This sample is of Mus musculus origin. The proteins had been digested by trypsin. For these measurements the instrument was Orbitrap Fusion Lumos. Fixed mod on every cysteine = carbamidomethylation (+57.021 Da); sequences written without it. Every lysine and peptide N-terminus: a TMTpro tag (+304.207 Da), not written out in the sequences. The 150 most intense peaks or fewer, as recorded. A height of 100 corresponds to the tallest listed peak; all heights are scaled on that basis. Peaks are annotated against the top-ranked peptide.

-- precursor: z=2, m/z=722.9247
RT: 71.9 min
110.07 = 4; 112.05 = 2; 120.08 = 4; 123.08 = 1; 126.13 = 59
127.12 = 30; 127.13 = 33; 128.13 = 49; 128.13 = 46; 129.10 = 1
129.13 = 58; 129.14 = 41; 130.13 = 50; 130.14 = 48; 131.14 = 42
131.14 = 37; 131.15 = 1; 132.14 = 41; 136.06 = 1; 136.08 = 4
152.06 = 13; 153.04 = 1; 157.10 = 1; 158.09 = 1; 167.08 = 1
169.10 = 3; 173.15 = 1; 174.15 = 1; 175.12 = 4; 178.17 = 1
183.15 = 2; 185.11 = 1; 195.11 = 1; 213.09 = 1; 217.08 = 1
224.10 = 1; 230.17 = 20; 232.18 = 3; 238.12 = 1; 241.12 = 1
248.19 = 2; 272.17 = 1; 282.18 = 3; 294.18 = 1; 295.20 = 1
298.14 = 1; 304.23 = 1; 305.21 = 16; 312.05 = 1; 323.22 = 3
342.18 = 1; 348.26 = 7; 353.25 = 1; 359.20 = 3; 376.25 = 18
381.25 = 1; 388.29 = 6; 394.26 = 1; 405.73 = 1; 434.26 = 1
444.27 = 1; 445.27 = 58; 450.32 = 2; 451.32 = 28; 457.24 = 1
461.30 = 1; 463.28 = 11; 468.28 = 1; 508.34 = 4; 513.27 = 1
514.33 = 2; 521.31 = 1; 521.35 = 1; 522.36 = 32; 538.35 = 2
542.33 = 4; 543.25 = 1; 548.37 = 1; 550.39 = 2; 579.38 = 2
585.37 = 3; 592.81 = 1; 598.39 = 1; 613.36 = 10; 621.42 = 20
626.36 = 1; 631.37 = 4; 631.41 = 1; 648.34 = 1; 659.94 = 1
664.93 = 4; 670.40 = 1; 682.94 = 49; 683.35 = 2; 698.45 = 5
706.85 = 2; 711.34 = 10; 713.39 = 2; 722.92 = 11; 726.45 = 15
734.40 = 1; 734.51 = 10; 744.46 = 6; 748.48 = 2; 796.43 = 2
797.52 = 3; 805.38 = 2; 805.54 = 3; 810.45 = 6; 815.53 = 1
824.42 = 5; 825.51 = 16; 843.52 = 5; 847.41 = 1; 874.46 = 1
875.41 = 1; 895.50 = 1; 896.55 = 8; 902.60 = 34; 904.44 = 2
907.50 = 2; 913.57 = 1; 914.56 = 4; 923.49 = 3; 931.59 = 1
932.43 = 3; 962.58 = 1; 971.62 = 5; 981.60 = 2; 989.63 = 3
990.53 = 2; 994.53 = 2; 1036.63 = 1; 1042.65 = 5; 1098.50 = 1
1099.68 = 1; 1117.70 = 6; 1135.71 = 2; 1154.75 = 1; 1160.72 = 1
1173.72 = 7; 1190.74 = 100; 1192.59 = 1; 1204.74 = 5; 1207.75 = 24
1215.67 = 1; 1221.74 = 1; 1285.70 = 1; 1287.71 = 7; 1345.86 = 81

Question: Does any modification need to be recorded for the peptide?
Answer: Yes (phosphorylation on S2).

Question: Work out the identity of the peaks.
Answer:
  451.32 y1
  522.36 y2
  621.42 y3
  734.51 y4
  805.54 y5
  902.60 y6
  376.25 b1
  543.25 b2
  711.34 b4
  824.42 b5
  923.49 b6
  994.53 b7
  971.62 y7-98
  445.27 b2-98
  542.33 b3-98
  613.36 b4-98
  726.45 b5-98
  825.51 b6-98
  896.55 b7-98
  348.26 a1
  683.35 a4
  796.43 a5
  895.50 a6
  722.92 precursor(2+)
  282.18 int PAL
  381.25 int PALV
  305.21 cleaved tag
  126.13 reporter ion
  127.12 reporter ion
  127.13 reporter ion
  128.13 reporter ion
  128.13 reporter ion
  129.13 reporter ion
  129.14 reporter ion
  130.13 reporter ion
  130.14 reporter ion
  131.14 reporter ion
  131.14 reporter ion
  131.15 reporter ion
  132.14 reporter ion

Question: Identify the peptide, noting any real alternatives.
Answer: AS[Phospho]PALVAK [0.99]

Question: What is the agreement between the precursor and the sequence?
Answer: The theoretical value, m/z 722.9247, yields a relative error of +0.1 ppm.

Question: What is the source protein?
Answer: Signal transducing adapter molecule 1 (Stam, P70297), residues 155 to 162.

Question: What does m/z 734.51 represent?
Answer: Ion y4 is the peak at m/z 734.51: the last 4 residues (LVAK), charge 1+.